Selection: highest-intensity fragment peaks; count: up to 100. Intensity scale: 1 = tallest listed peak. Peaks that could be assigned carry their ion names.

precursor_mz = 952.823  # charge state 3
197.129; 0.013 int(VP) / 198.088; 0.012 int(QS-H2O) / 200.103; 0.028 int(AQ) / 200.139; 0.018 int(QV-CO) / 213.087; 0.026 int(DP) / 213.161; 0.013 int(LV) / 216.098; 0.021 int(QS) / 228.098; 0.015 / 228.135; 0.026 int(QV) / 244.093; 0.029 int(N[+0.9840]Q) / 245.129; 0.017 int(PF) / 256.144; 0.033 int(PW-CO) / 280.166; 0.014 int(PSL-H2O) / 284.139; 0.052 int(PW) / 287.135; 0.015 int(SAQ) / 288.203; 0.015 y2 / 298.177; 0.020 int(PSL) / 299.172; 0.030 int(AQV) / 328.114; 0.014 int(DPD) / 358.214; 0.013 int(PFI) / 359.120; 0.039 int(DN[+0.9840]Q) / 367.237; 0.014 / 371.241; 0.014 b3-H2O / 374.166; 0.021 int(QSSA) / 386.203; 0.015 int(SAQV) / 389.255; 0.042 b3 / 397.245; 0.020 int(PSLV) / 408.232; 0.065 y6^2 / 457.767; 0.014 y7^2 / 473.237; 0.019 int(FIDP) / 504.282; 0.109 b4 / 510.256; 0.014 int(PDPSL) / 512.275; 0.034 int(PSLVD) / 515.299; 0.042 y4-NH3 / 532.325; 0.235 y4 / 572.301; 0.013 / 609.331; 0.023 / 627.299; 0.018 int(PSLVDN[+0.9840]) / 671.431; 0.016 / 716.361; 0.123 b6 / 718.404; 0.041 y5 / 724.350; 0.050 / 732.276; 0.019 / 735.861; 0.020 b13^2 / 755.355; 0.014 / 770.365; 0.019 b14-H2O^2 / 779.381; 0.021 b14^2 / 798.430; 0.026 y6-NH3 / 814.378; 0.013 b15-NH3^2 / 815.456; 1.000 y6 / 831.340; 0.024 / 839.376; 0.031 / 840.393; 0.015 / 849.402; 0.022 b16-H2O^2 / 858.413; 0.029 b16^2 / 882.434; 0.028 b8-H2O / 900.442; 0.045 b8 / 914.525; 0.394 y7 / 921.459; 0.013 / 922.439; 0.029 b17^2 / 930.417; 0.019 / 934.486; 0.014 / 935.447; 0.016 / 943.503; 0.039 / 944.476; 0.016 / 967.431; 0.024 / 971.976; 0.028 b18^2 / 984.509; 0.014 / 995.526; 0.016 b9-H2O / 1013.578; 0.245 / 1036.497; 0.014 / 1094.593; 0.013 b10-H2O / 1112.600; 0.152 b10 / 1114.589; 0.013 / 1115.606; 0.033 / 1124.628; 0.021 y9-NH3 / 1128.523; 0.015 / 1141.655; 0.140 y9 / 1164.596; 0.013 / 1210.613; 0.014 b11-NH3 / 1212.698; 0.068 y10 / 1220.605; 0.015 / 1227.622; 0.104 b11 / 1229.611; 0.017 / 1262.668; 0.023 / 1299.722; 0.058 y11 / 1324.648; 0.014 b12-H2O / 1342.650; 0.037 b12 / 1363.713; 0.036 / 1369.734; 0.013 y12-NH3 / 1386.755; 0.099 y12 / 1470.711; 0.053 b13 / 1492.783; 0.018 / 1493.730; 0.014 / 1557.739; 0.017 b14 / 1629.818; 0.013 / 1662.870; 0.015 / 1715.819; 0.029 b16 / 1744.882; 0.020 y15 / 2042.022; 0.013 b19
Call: KFIDPDPSLVDN[+0.9840]QSSAQVVPWPFIR, 0.90 / KFIDPDPSLVDNQ[+0.9840]SSAQVVPWPFIR, 0.05
PTMs: deamidation on N12; Formula: C132H198N32O39; Monoisotopic mass: 2855.4494 Da; Cleavages seen: 17 of 24; Precursor neutral mass: 2855.447 Da; Stretches of unproven order: K1-I3, P5-D6, P7-S8, L9-V10, P22-F23, I24-R25

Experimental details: Species of origin: Maribacter sp. MAR_2009_72. Conditions of this sample: strain: MAR_2009_72 (DSM 29384); material: cells; medium: HaHa_100V with 0.3 g/L casamino acids; treatment: galactose; dose: 2 g/L; time: harvest at OD600 0.25. Peptides were generated by digestion with trypsin. Spectra were recorded on Q Exactive HF using HCD fragmentation.